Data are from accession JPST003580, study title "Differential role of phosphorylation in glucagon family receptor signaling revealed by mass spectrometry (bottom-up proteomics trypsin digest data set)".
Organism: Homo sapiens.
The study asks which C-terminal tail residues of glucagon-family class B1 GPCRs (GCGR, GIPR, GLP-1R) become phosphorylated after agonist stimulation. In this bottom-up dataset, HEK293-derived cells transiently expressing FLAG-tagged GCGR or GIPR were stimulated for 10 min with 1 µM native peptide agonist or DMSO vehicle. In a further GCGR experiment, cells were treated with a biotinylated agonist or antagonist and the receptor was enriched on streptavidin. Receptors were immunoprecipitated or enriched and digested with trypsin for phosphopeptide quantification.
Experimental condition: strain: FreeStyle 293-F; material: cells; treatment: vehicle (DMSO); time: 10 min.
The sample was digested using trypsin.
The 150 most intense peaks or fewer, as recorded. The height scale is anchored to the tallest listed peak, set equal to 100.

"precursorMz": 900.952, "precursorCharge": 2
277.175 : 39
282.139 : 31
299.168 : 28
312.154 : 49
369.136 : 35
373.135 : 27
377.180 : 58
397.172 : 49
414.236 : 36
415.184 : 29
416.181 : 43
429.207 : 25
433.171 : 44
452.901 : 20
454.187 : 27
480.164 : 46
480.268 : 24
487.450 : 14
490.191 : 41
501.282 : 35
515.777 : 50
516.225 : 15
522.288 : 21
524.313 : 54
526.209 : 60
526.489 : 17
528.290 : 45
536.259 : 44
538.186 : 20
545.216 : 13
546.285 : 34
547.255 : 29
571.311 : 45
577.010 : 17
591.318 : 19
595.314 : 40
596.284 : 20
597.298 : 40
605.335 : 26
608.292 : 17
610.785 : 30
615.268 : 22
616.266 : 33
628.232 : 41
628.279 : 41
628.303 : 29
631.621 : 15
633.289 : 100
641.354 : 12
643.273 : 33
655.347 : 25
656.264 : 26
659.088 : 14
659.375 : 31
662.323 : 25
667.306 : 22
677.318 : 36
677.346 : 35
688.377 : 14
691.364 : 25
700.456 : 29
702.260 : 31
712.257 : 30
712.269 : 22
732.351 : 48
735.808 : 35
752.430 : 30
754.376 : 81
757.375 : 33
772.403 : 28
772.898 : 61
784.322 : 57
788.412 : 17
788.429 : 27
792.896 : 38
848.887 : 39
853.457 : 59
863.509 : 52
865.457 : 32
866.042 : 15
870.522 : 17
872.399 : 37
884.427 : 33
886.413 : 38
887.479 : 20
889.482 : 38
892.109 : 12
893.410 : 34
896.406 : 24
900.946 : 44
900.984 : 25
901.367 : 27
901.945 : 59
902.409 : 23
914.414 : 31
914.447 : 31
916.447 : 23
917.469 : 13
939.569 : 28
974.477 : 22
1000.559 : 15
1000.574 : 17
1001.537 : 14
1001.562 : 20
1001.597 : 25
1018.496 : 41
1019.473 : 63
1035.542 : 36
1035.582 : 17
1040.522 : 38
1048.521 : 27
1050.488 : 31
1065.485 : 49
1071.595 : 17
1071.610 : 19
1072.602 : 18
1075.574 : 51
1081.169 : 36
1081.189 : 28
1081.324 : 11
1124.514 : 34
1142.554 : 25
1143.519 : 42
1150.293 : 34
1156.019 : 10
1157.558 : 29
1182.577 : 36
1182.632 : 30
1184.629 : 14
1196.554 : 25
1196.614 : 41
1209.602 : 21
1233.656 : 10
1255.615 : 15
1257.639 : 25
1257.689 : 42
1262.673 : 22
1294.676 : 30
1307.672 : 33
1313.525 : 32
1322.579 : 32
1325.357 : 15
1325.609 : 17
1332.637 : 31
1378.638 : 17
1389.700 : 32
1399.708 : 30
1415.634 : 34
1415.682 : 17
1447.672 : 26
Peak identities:
y5 546.285
y6 659.375
y7 788.412
y8 887.479
y9 1000.574
y10 1071.610
b3 415.184
b8 914.414
b11 1255.615
y4-18 429.207
y11-18 1182.632
b3-18 397.172
b8-18 896.406
b10-18 1124.514
a8 886.413
precursor^2 900.946
ID: (cam)-EEVGEEAIVELVENGK
Chance of being right: 0.30
Neutral mass: 1799.889 Da